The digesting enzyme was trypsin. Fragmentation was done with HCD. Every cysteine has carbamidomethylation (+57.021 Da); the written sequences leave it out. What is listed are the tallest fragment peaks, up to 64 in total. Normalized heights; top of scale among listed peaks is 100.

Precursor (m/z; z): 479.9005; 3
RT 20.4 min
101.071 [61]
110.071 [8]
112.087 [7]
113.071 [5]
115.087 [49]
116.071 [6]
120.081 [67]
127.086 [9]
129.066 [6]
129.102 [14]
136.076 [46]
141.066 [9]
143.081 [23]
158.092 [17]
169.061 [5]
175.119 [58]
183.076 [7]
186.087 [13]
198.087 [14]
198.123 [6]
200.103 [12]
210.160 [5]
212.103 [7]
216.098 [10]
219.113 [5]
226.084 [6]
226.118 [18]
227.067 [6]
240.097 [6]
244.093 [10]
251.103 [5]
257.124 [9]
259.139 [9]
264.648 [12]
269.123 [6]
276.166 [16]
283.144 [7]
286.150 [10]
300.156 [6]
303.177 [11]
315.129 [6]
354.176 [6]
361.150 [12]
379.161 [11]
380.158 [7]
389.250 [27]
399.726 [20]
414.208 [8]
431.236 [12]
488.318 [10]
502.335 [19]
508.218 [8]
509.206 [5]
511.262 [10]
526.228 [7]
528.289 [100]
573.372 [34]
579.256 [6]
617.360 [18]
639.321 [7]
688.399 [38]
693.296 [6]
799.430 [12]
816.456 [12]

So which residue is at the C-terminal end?
That is arginine (R).

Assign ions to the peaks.
175.119 = y1; 303.177 = y2; 431.236 = y3; 528.289 = y4; 264.648 = y4^2; 216.098 = b2; 379.161 = b3; 526.228 = b4; 158.092 = y1-NH3; 286.150 = y2-NH3; 414.208 = y3-NH3; 511.262 = y4-NH3; 639.321 = y5-NH3; 198.087 = b2-H2O; 361.150 = b3-H2O; 508.218 = b4-H2O; 509.206 = b4-NH3; 579.256 = b5-H2O; 693.296 = b6-H2O; 101.071 = a1; 186.087 = internal AN; 198.123 = internal QP-CO; 200.103 = internal AQ; 219.113 = internal FA; 226.118 = internal QP; 251.103 = internal SY; 257.124 = internal QQ; 354.176 = internal QPQ; 112.087 = immonium R-NH3; 120.081 = immonium F; 136.076 = immonium Y

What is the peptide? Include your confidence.
QSYFANAQPQQR
Match confidence: 0.99
Also possible: none found
Probable co-eluting peptide: AAQDALLTR, charge 2, m/z 479.77; its peaks: 143.081 = b2; 276.166 = y2; 389.250 = y3; 502.335 = y4; 573.372 = y5; 688.399 = y6; 816.456 = y7